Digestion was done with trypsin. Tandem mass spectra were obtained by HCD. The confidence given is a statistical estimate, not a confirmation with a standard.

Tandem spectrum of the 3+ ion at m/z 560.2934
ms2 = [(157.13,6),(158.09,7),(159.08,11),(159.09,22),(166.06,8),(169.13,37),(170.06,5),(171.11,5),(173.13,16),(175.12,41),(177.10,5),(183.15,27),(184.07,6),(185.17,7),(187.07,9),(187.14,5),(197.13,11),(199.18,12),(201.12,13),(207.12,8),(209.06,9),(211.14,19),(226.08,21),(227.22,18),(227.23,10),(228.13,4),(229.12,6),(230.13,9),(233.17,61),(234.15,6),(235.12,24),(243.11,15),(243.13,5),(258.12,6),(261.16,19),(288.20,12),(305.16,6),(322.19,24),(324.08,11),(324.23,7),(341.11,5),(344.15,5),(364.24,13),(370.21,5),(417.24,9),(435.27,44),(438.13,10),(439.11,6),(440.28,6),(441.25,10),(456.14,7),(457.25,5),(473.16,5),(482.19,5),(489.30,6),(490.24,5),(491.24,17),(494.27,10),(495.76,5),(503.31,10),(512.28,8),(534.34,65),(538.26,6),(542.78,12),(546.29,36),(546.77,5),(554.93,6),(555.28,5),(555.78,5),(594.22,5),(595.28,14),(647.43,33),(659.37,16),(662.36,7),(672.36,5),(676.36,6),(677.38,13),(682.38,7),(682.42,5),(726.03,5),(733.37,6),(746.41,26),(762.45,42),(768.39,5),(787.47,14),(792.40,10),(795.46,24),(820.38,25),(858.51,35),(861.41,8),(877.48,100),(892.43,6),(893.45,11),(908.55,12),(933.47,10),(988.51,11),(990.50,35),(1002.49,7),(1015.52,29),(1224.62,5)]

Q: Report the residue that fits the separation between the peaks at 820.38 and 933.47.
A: The match is leucine or isoleucine (L/I): gap 113.09, residue mass 113.08.

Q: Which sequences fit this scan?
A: LIHPDEDISLEELR (99%)

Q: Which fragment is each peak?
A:
y1-NH3	158.09
y1	175.12
a2	199.18
y2	288.20
b3	364.24
y3	417.24
y4	546.29
y5	659.37
y6	746.41
b7	820.38
b8	933.47
b9-H2O	1002.49

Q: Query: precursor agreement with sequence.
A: Computed m/z 560.2931, giving +0.6 ppm error.

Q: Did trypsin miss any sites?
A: Zero missed sites.

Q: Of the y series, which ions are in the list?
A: y1, y2, y3, y4, y5 and y6.

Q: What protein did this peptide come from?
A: BUB3-interacting and GLEBS motif-containing protein ZNF207a isoform X1 (znf207a, A0A8M3B100), residues 350 to 363.